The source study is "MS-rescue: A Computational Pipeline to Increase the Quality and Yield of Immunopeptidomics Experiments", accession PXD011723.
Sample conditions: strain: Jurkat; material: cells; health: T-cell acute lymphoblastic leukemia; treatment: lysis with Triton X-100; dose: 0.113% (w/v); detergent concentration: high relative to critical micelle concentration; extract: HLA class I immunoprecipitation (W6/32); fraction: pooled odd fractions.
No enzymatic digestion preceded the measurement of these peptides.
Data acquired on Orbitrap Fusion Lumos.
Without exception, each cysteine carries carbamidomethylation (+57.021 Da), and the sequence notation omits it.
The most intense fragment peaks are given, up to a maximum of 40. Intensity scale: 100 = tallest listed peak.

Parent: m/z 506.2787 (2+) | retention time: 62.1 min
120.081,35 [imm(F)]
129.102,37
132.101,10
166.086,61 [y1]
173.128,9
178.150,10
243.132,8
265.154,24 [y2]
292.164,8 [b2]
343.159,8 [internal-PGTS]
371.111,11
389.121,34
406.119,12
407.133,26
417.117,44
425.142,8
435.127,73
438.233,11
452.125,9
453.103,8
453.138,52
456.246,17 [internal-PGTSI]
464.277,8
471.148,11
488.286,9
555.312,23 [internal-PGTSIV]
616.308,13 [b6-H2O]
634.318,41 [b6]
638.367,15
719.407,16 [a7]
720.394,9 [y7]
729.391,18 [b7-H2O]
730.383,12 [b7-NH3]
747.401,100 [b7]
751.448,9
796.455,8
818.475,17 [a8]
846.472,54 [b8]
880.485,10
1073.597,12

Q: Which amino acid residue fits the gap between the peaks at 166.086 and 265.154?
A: For a gap of 99.068, the match is valine (V), with residue mass 99.068.

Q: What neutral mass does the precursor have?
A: 1010.543 Da, obtained as 2 × (m/z − 1.00728).

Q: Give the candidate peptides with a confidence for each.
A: KYPGTSIVF
Match probability: 0.99

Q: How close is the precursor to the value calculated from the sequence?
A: A theoretical m/z of 506.2791 puts the error at -0.8 ppm.

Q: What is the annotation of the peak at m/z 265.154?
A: The identity of the m/z 265.154 peak is y2: the last 2 residues (VF), charge 1+.

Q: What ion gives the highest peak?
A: m/z 747.401 is b7: the first 7 residues (KYPGTSI), charge 1+.

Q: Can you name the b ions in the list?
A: b2, b6, b7 and b8.